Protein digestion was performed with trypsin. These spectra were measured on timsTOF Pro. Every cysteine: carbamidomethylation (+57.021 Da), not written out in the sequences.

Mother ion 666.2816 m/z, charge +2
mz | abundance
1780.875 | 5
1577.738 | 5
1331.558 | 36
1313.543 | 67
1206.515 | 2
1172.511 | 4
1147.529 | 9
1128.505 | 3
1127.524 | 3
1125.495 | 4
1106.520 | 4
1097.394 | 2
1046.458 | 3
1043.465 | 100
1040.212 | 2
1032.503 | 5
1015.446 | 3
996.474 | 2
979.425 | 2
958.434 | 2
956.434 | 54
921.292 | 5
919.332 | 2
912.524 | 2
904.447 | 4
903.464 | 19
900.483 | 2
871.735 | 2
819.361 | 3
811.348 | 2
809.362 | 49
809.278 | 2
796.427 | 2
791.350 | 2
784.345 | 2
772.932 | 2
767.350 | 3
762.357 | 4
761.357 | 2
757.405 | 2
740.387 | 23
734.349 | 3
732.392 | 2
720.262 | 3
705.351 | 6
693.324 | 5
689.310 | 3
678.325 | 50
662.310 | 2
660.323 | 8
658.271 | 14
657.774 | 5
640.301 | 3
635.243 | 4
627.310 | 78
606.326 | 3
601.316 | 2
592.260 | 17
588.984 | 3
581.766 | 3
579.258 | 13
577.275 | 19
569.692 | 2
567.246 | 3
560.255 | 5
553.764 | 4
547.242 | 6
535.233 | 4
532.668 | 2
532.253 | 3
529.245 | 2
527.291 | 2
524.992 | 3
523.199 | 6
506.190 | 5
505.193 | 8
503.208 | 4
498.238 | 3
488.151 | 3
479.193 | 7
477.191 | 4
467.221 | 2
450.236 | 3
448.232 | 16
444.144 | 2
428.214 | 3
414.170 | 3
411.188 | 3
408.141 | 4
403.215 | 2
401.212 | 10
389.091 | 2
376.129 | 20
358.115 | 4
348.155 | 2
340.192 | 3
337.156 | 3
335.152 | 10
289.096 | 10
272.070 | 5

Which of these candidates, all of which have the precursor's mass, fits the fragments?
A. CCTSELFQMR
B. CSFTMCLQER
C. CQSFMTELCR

Answer: C (CQSFMTELCR). A count of matched b and y ions gives 0 for A, 0 for B and 10 for C.

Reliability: very strong
Peaks accounted for:
272.070: b2-NH3
289.096: b2
335.152: y2
358.115: b3-H2O
376.129: b3
448.232: y3
505.193: b4-H2O
523.199: b4
560.255: y4-NH3
577.275: y4
657.774: precursor-NH3²⁺
660.323: y5-H2O
678.325: y5
791.350: y6-H2O
809.362: y6
956.434: y7
1043.465: y8
1331.558: precursor